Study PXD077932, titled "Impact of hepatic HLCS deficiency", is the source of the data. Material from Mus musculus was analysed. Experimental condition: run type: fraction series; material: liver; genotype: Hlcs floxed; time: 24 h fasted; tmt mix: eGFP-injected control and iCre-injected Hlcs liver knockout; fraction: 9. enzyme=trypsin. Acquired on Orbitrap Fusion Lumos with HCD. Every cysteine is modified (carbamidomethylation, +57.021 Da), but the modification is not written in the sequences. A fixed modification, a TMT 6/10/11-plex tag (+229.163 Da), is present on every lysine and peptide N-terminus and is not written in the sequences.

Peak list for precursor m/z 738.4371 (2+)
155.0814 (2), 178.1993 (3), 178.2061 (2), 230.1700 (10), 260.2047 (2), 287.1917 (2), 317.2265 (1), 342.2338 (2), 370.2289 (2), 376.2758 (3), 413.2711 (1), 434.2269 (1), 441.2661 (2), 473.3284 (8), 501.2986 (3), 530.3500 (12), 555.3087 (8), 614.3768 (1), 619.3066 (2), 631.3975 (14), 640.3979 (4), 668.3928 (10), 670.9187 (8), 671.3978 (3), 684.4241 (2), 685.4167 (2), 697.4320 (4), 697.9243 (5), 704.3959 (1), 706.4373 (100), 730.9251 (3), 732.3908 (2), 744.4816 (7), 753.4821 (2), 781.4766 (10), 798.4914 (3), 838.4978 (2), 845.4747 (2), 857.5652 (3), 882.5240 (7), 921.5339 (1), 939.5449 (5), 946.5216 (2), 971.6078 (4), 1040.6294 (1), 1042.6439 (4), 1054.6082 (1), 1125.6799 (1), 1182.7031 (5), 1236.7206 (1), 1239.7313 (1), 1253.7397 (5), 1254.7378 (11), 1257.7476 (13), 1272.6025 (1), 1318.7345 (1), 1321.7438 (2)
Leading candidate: GM[+15.9949]ANLLTGPK [99%]
Monoisotopic mass: 1474.8583 Da
Precursor error: +0.9 ppm
Matched intensity: 69%
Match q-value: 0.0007
Source protein: Synaptic vesicle membrane protein VAT-1 homolog (Vat1, Q62465)
Location: 299-308
Organism: Mus musculus
Precursor neutral mass: 1474.860 Da
Peak assignments: whole tag at 230.1700, b1 at 287.1917, b2-CH4SO at 370.2289, y1 at 376.2758, b2 at 434.2269, b3-CH4SO at 441.2661, y2 at 473.3284, y3 at 530.3500, b4-CH4SO at 555.3087, y4-NH3 at 614.3768, b4 at 619.3066, y4 at 631.3975, b5-CH4SO at 668.3928, a5 at 704.3959, prec-CH4SO^2 at 706.4373, b5 at 732.3908, y5 at 744.4816, b6-CH4SO at 781.4766, b6 at 845.4747, y6 at 857.5652, b7-CH4SO at 882.5240, b8-CH4SO at 939.5449, b7 at 946.5216, y7 at 971.6078, y8 at 1042.6439, y9-CH4SO at 1125.6799